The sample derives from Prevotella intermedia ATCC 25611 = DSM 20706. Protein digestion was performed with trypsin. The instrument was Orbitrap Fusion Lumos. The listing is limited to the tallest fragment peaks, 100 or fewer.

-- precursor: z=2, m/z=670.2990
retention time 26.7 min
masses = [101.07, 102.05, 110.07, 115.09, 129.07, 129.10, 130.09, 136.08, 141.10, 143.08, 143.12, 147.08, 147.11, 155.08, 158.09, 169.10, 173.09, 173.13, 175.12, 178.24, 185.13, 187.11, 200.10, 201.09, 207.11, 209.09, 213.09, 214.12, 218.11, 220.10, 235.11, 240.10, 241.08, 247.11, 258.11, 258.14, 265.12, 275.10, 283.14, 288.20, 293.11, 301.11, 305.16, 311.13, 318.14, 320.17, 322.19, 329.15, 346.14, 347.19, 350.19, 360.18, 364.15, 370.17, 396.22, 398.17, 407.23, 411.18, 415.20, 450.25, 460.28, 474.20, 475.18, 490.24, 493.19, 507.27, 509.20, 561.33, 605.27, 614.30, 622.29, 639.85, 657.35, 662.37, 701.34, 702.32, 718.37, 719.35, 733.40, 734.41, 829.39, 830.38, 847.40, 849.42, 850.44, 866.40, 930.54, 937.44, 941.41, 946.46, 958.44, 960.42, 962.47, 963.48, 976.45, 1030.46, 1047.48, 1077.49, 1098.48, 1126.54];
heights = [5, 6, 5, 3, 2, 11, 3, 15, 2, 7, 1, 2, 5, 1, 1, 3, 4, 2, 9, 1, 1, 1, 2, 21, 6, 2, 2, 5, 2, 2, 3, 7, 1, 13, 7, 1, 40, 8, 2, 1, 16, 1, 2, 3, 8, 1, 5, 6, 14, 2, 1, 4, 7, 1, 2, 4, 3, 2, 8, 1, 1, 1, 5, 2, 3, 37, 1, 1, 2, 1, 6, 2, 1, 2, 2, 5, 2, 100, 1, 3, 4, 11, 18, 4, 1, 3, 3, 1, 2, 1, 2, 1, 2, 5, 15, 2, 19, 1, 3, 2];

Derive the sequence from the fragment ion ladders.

Precursor m/z 670.2990, charge 2+, neutral mass 1338.583 Da.

In the y series, reading runs from the C-terminus and begins at water plus a proton (19.018):
y1 175.12: +156.10 = R
y2 322.19: +147.07 = F
y3 450.25: +128.06 = Q
y4 507.27: +57.02 = G
y5 622.29: +115.02 = D
y6 719.35: +97.06 = P
y7 847.40: +128.05 = Q
y8 976.45: +129.05 = E
y9 1047.48: +71.03 = A
From the final y ion to the full peptide (MH+): 292.11 = possibly E + Y

The b ions, taken from the N-terminus, build up from a proton (1.007):
b2 293.11: +292.10 = possibly E + Y
b3 364.15: +71.04 = A
b4 493.19: +129.04 = E

These steps get as far as {292.10}AEQPDGQFR, leaving the gaps open.

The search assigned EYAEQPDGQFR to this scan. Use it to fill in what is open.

- EY: calculated 292.106, observed 292.10
The peptide's calculated mass is 1338.584 Da.

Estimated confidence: 99%
Matched peaks: 175.12 -> y1 +R, 322.19 -> y2 +F, 450.25 -> y3 +Q, 507.27 -> y4 +G, 622.29 -> y5 +D, 719.35 -> y6 +P, 360.18 -> y6^2+, 847.40 -> y7 +Q, 976.45 -> y8 +E, 1047.48 -> y9 +A, 293.11 -> b2 +EY, 364.15 -> b3 +A, 493.19 -> b4 +E, 158.09 -> y1-NH3, 305.16 -> y2-NH3, 490.24 -> y4-NH3, 605.27 -> y5-NH3, 701.34 -> y6-H2O, 702.32 -> y6-NH3, 829.39 -> y7-H2O, 830.38 -> y7-NH3, 415.20 -> y7-H2O^2+, 958.44 -> y8-H2O, 1030.46 -> y9-NH3, 275.10 -> b2-H2O, 346.14 -> b3-H2O, 475.18 -> b4-H2O, 102.05 -> a1, 265.12 -> a2, 173.09 -> int(AE-CO), 201.09 -> int(AE), 207.11 -> int(YA-CO), 213.09 -> int(PD), 235.11 -> int(YA), 240.10 -> int(EQ-H2O), 258.11 -> int(EQ), 301.11 -> int(DGQ), 311.13 -> int(AEQ-H2O), 329.15 -> int(AEQ), 398.17 -> int(QPDG), 101.07 -> Imm-Q, 136.08 -> Imm-Y